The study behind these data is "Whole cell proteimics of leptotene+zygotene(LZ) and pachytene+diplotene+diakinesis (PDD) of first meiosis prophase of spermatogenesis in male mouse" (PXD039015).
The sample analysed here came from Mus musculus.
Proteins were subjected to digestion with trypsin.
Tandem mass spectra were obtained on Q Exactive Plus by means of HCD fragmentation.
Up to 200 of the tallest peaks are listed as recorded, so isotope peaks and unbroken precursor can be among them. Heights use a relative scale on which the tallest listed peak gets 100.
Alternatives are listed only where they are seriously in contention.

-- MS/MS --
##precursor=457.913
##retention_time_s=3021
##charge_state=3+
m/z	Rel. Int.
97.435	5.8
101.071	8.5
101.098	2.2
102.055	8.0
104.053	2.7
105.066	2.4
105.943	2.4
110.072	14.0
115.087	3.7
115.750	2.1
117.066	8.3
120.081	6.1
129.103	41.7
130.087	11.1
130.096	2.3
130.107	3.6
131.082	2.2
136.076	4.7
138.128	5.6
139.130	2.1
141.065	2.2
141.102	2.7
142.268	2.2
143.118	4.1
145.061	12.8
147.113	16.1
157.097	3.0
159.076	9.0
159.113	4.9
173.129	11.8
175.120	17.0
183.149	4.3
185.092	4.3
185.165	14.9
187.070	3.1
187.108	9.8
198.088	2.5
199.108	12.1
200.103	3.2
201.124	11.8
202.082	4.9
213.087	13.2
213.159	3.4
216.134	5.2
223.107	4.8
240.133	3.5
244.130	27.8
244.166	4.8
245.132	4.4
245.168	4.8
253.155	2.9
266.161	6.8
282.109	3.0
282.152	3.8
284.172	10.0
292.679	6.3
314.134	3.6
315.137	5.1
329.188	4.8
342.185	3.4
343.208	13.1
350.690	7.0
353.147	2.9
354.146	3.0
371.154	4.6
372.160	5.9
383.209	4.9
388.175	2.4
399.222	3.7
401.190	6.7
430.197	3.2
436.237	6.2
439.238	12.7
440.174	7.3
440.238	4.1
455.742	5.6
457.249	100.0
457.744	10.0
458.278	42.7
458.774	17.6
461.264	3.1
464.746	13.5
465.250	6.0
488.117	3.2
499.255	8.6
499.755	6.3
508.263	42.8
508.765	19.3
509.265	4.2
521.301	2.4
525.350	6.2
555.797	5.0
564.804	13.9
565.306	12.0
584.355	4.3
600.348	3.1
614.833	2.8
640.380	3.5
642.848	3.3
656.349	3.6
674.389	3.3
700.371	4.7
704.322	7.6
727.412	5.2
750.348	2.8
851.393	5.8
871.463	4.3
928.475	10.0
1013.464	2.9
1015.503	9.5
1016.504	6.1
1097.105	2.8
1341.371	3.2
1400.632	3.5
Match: SGVISGGSSDLKHK
Confidence: very high
Modified residues: none | Chemical formula: C57H98N18O21 | Explained intensity: 39% | Bond coverage: 11 of 13 | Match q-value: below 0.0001 | Protein match: Structural maintenance of chromosomes protein 1B (Smc1b, Q920F6) | Observed mass: 1370.717 Da
Peaks accounted for: 110.072 immonium H, 117.066 a2, 129.103 y1-H2O, 130.087 y1-NH3, 130.107 y1-H2O+i, 145.061 b2, 147.113 y1, 202.082 internal SGG, 216.134 a3, 244.130 b3, 245.132 b3+i, 266.161 y2-H2O, 284.172 y2, 436.237 y8^2, 455.742 y9-H2O^2, 464.746 y9^2, 465.250 y9^2+i, 499.255 y10-H2O^2, 499.755 y10-H2O^2+i, 508.263 y10^2, 508.765 y10^2+i, 509.265 y10^2+2i, 525.350 y4, 555.797 y11-H2O^2, 564.804 y11^2, 565.306 y11^2+i, 640.380 y5, 642.848 y13^2, 727.412 y6, 871.463 y8, 928.475 y9, 1015.503 y10, 1016.504 y10+i